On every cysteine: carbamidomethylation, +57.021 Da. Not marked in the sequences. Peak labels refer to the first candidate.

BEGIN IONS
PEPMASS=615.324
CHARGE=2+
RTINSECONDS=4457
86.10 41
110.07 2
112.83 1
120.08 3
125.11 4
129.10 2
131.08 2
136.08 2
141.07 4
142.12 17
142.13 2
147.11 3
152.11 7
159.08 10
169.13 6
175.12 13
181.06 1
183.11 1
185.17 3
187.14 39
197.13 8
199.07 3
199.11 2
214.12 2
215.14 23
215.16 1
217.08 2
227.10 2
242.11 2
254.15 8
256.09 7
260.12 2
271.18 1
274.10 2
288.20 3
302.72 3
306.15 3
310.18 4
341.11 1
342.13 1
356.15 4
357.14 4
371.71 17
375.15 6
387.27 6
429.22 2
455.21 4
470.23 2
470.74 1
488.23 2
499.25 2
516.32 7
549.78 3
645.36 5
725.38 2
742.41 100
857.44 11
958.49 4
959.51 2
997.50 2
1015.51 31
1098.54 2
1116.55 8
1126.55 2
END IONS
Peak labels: y1 175.12, y2 288.20, y3 387.27, y4 516.32, y5 645.36, y6 742.41, y6^2 371.71, y7 857.44, y7^2 429.22, y8 958.49, y9 1015.51, y10 1116.55, b2 215.14, b5 488.23, y2-NH3 271.18, y6-NH3 725.38, y8-H2O^2 470.74, y9-H2O 997.50, y9-H2O^2 499.25, y10-H2O 1098.54, y10-H2O^2 549.78, b2-H2O 197.13, b3-H2O 254.15, b5-H2O 470.23, a2 187.14, TG-CO internal 131.08, TG-H2O internal 141.07, TG internal 159.08, TD-H2O internal 199.07, PE-CO internal 199.11, TD internal 217.08, PE internal 227.10, TGT-H2O internal 242.11, GTD-H2O internal 256.09, TGT internal 260.12, GTD internal 274.10, DPE internal 342.13, PEE internal 356.15, TGTD internal 375.15, PEEV internal 455.21, L/I immonium 86.10
Potential peptides:
1. LTGTDPEEVIR [0.99]
Mods: none | Formula: C52H88N14O20 | Calculated mass: 1228.6299 Da | Share of listed intensity explained: 84% | Bonds covered: 10 of 10 | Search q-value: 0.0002 | Protein match: Myosin regulatory light chain (mlc-4, Q09510) | Organism: Caenorhabditis elegans | Neutral mass: 1228.633 Da | Stretches of unproven order: none

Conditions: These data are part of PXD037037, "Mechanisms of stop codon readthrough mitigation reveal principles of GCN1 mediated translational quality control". Species listed for the study: Caenorhabditis elegans and Homo sapiens. enzyme=trypsin. The spectra come from Q Exactive HF, and fragmentation was by HCD.